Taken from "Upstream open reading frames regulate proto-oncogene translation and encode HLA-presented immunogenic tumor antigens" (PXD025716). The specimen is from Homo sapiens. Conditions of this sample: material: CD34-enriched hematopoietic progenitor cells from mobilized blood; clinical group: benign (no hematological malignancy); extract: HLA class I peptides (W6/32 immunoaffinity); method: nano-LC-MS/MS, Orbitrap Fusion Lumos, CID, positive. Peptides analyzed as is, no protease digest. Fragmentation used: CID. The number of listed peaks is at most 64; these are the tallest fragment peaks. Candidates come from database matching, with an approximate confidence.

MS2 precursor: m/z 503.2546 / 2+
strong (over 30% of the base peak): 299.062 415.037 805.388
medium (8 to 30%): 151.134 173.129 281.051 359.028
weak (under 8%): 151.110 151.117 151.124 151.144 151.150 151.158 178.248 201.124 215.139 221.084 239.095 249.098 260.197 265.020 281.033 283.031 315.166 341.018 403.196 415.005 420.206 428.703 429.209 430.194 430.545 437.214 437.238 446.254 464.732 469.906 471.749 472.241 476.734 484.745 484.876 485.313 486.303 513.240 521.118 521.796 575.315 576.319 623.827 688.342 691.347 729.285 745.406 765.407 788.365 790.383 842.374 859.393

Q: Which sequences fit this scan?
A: SLNDANMLK (99%)

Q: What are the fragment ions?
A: 173.129 [a2] | 201.124 [b2] | 260.197 [y2] | 315.166 [b3] | 403.196 [y7++] | 430.194 [b4] | 576.319 [y5] | 691.347 [y6] | 729.285 [b7-NH3] | 788.365 [y7-NH3] | 805.388 [y7] | 842.374 [b8-NH3] | 859.393 [b8]

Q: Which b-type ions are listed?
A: b2, b3, b4 and b8.

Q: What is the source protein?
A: Unconventional myosin-Vc (MYO5C, Q9NQX4), residues 1409 to 1417.

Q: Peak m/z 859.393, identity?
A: The peak at m/z 859.393 is the ion b8, which here means the first 8 residues (SLNDANML), charge 1+.

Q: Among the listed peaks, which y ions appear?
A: y2, y5, y6 and y7.